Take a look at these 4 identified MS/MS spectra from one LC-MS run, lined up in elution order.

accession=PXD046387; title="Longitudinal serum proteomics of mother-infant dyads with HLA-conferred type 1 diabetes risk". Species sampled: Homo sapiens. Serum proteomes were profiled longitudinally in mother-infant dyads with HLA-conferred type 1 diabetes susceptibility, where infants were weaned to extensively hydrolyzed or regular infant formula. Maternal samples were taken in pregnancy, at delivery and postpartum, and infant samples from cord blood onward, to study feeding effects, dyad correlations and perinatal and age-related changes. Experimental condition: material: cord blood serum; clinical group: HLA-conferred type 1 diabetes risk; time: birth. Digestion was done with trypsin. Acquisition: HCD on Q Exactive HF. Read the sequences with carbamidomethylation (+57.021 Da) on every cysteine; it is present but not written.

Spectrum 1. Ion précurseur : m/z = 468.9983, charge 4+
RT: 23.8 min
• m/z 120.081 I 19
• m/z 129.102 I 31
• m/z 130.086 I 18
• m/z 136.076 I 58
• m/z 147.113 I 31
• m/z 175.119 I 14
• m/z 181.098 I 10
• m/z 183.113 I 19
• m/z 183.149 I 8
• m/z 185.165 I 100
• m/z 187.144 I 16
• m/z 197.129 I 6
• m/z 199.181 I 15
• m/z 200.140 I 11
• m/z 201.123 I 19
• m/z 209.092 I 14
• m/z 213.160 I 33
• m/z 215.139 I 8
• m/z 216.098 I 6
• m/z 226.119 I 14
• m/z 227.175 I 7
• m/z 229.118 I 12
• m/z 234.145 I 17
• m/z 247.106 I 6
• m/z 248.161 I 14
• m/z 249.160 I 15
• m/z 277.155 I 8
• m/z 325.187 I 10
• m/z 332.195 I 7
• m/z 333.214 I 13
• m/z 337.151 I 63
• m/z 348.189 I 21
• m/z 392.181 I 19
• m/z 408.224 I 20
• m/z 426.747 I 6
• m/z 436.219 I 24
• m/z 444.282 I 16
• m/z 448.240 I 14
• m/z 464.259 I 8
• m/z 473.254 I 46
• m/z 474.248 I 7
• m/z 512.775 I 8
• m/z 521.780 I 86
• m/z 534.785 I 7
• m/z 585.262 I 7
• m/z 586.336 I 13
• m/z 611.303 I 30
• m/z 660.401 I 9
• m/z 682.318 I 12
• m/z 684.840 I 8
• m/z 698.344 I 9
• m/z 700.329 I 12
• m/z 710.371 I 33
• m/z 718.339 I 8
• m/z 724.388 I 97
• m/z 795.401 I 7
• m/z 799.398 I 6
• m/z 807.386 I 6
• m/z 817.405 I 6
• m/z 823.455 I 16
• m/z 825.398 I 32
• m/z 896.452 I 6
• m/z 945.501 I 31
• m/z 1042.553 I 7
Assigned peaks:
147.11: y1
248.16: y2
945.50: y8
473.25: y8++
1042.55: y9
521.78: y9++
348.19: y9+++
710.37: y12++
718.34: b6
129.10: y1-H2O
130.09: y1-NH3
512.78: y9-H2O++
209.09: b2-H2O
337.15: b3-H2O
436.22: b4-H2O
700.33: b6-H2O
325.19: int(PQV)
585.26: int(PSRDE)
682.32: int(PPSRDE)
698.34: int(PSRDEL)
136.08: imm(Y)
Sequence: EPQVYTLPPSRDELTK
Confidence: 90%
Bond coverage: 6 of 15

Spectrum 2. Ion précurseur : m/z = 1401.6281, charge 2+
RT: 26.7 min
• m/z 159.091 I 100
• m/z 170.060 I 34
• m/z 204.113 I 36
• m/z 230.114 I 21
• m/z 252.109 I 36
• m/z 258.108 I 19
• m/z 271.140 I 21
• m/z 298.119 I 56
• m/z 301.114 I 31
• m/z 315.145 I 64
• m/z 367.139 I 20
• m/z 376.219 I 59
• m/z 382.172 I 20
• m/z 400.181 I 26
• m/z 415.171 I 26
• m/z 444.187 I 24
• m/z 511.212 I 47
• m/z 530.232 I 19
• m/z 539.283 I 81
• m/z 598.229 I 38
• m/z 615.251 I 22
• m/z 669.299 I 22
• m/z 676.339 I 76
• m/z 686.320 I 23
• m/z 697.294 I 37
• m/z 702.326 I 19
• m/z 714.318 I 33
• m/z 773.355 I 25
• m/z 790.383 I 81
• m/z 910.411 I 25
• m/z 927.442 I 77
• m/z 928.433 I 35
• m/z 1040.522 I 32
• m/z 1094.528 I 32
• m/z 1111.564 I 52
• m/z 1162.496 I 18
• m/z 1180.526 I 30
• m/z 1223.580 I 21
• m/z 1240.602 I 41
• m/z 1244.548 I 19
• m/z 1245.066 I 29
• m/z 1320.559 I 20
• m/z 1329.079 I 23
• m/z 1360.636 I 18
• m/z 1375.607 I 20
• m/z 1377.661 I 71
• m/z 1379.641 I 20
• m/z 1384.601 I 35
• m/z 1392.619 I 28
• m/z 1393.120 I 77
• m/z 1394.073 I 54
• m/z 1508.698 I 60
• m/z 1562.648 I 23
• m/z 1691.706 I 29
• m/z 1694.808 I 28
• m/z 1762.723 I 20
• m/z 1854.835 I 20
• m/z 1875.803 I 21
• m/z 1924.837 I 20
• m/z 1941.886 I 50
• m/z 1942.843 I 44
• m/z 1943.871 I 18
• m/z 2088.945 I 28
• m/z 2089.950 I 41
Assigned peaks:
376.22: y3
539.28: y4
676.34: y5
790.38: y6
927.44: y7
1040.52: y8
1111.56: y9
1240.60: y10
1377.66: y11
1508.70: y12
1694.81: y14
1854.84: y15
1941.89: y16
2088.95: y17
1244.55: y21++
315.15: b2
444.19: b3
615.25: b5
714.32: b6
1562.65: b13
1691.71: b14
1762.72: b15
1875.80: b16
773.36: y6-NH3
910.41: y7-NH3
1223.58: y10-NH3
1360.64: y11-NH3
1924.84: y16-NH3
298.12: b2-NH3
598.23: b5-NH3
697.29: b6-NH3
686.32: a6
1392.62: prec-H2O++
1393.12: prec-NH3++
230.11: int(TQ)
252.11: int(HN)
258.11: int(QE)
271.14: int(GNV)
301.11: int(EGN)
400.18: int(EGNV)
415.17: int(NHY)
530.23: int(HYTQ)
159.09: imm(W)
2089.95: y17 isotope
Sequence: WQEGNVFSCSVMHEALHNHYTQK
Confidence: 99%
Bond coverage: 17 of 22
Protein: Immunoglobulin heavy constant gamma 4 (IGHG4, P01861)

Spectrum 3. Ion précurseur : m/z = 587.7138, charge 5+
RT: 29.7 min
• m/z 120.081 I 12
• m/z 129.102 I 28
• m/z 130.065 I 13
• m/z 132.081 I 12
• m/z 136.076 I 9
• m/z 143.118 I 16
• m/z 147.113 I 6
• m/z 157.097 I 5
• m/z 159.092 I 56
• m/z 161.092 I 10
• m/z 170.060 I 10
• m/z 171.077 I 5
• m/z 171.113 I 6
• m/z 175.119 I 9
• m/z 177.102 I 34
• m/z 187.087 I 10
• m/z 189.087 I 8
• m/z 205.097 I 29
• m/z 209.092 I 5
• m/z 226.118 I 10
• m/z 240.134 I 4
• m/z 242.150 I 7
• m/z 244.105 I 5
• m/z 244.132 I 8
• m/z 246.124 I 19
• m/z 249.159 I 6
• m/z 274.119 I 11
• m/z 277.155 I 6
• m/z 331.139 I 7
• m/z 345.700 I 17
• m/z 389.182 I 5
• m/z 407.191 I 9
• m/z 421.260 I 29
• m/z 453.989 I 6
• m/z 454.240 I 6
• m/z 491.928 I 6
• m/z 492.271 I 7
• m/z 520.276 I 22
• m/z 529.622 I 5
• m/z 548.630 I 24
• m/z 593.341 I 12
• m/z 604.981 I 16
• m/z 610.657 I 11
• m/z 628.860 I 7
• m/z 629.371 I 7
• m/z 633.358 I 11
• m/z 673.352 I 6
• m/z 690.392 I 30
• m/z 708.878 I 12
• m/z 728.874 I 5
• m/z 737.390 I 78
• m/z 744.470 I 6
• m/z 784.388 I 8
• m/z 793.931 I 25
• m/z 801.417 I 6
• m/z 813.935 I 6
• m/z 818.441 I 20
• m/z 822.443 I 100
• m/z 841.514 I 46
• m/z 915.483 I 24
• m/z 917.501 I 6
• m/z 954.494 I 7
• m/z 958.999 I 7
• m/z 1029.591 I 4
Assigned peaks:
175.12: y1
593.34: y5
690.39: y6
345.70: y6++
1029.59: y9
628.86: y11++
708.88: y12++
737.39: y13++
491.93: y13+++
793.93: y14++
529.62: y14+++
822.44: y15++
548.63: y15+++
915.48: y16++
610.66: y16+++
959.00: y17++
673.35: y18+++
244.13: b2
407.19: b3
520.28: b4
633.36: b5
818.44: b7
917.50: b8
728.87: y13-NH3++
813.94: y15-NH3++
226.12: b2-H2O
389.18: b3-H2O
801.42: b7-NH3
129.10: int(GV-CO)
143.12: int(GL-CO)
157.10: int(GV)
161.09: int(TS-CO)
171.08: int(TS-H2O)
171.11: int(GL)
189.09: int(TS)
242.15: int(LQ)
244.11: int(WG)
246.12: int(SW-CO)
249.16: int(YI-CO)
274.12: int(SW)
277.16: int(YI)
331.14: int(SWG)
136.08: imm(Y)
159.09: imm(W)
Sequence: DKYILQGVTSWGLGCARPNKPGVYVR
Confidence: 99%
Bond coverage: 17 of 25
Protein: Plasminogen (PLG, P00747)

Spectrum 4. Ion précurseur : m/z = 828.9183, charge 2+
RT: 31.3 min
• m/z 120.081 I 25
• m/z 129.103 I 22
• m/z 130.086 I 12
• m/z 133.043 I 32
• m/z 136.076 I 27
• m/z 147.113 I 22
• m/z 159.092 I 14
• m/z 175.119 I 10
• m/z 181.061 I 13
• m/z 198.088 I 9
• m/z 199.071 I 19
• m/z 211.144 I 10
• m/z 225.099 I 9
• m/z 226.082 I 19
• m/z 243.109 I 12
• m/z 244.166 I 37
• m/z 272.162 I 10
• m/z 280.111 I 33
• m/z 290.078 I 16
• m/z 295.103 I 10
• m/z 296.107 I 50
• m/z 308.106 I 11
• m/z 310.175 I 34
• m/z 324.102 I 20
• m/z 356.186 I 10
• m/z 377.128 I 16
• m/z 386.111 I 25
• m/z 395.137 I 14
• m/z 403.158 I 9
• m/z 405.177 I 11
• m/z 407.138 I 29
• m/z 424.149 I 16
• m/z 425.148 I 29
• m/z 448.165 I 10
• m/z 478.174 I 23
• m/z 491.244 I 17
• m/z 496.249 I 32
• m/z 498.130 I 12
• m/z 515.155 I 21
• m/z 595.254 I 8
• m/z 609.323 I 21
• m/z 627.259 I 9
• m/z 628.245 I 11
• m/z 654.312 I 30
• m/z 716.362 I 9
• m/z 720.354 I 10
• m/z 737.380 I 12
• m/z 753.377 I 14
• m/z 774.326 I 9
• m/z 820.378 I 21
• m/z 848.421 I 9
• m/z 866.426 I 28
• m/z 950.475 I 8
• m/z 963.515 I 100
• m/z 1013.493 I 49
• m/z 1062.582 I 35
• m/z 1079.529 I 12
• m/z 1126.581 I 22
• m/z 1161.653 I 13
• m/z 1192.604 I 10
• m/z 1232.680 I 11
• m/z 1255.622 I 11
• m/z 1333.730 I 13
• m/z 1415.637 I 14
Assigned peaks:
147.11: y1
491.24: y5
654.31: y6
753.38: y7
963.52: y9
1062.58: y10
1161.65: y11
1232.68: y12
1333.73: y13
324.10: b2
425.15: b3
595.25: b5
129.10: y1-H2O
130.09: y1-NH3
407.14: b3-H2O
478.17: b4-H2O
133.04: a1
296.11: a2
272.16: int(TAV)
136.08: imm(Y)
Sequence: CYTAVVPLVYGGETK
Confidence: 99%
Bond coverage: 9 of 14
Protein: Immunoglobulin J chain (JCHAIN, P01591)